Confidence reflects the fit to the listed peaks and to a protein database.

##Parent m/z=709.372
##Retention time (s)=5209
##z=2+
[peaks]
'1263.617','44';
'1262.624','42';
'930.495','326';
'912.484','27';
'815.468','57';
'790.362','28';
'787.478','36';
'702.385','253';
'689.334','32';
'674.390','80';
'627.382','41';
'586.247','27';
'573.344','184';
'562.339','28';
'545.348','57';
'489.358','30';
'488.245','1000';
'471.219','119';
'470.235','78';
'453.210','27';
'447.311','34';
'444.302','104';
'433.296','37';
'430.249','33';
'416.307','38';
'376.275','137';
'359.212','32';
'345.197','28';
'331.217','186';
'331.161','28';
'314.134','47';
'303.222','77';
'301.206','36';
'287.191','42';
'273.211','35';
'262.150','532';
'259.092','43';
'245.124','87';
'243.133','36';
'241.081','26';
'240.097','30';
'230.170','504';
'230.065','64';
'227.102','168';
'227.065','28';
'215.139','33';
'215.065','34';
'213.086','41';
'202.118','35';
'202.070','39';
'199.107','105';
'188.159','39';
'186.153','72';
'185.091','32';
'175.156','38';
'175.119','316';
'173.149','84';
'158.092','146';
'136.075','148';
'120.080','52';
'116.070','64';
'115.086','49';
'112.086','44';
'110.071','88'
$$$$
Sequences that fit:
1. (+229.16)-TLEELDPESR	firm
Formula: C57[13C]4H101N14[15N]O23
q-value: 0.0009
Protein's organism: Homo sapiens
Observed mass: 1416.729 Da
Order not fixed by the main ion series: P7-E8
Ions assigned: 112.086 (imm(R-NH3)), 158.092 (y1-NH3), 175.119 (y1), 185.091 (internal DP-CO), 199.107 (internal PE-CO), 213.086 (internal DP), 215.139 (internal LE-CO), 227.102 (internal PE), 230.170 (intact tag), 241.081 (internal EE-H2O), 243.133 (internal LE), 245.124 (y2-NH3), 259.092 (internal EE), 262.150 (y2), 303.222 (a1), 314.134 (internal PES), 331.217 (b1), 416.307 (a2), 444.302 (b2), 470.235 (y4-H2O), 471.219 (y4-NH3), 488.245 (y4), 545.348 (a3), 573.344 (b3), 586.247 (y5-NH3), 674.390 (a4), 702.385 (b4), 787.478 (a5), 815.468 (b5), 912.484 (b6-H2O), 930.495 (b6)

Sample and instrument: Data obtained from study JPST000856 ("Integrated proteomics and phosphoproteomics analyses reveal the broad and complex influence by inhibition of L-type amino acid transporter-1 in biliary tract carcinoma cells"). Organism(s): Homo sapiens. Experimental condition: strain: HuCCT1; material: biliary tract cancer cells; extract: whole proteome. The peptides result from digestion with trypsin. Instrument | Q Exactive.